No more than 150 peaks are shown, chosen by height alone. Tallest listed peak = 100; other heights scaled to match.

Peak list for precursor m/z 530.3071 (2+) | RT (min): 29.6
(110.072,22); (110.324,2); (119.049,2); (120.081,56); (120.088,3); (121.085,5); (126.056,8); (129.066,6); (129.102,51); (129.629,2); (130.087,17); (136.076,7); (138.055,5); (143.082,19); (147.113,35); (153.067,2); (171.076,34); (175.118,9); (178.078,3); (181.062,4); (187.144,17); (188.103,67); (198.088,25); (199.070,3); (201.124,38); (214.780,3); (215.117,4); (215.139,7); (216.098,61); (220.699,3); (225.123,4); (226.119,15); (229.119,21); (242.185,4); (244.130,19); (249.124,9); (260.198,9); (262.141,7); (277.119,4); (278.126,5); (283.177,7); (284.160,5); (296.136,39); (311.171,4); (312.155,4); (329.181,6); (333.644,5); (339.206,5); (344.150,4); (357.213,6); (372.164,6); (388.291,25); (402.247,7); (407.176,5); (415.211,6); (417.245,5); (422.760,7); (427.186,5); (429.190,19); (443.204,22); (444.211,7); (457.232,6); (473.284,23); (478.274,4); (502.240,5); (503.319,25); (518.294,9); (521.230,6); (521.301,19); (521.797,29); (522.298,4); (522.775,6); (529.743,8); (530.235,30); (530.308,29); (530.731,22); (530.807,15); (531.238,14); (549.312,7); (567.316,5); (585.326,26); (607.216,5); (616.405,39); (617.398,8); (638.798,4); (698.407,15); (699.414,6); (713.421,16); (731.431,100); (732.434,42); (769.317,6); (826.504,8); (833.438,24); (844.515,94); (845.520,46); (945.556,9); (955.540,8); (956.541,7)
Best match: NTLN(deam)IDKLK
Reliability: very strong, 99%
Not ruled out: none
Modifications: deamidation on N4
Theoretical neutral mass: 1058.5972 Da
Precursor error: +2.3 ppm
Explained intensity: 60%
Backbone bonds with an ion: 8 of 8
Protein: Nucleoporin p58/p45 (NUP58, Q9BVL2)
Peak identities: 731.431 y6; 844.515 y7; 188.103 a2; 216.098 b2; 129.102 y1-H2O; 845.520 y7 iso1; 732.434 y6 iso1; 616.405 y5; 201.124 internal LN(deam)-CO; 147.113 y1; 521.797 precursor-NH3 2+; 530.308 precursor 2+; 388.291 y3; 503.319 y4; 198.088 b2-H2O; 473.284 y8 2+; 229.119 internal LN(deam); 244.130 internal DK; 521.301 precursor-H2O 2+; 187.144 internal TL-CO; 130.087 y1-NH3; 713.421 y6-H2O; 530.807 precursor 2+ iso1; 260.198 y2; 945.556 y8; 826.504 y7-H2O; 422.760 y7 2+; 215.139 internal TL; 457.232 internal LN(deam)ID; 357.213 y6-H2O 2+; 329.181 b3; 427.186 b4-NH3; 522.298 precursor-NH3 2+ iso1; 312.155 b3-NH3; 242.185 y2-H2O; 311.171 b3-H2O; 199.070 b2-NH3

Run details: The specimen is from Homo sapiens. The proteins underwent trypsin digestion. Spectra were acquired by HCD fragmentation.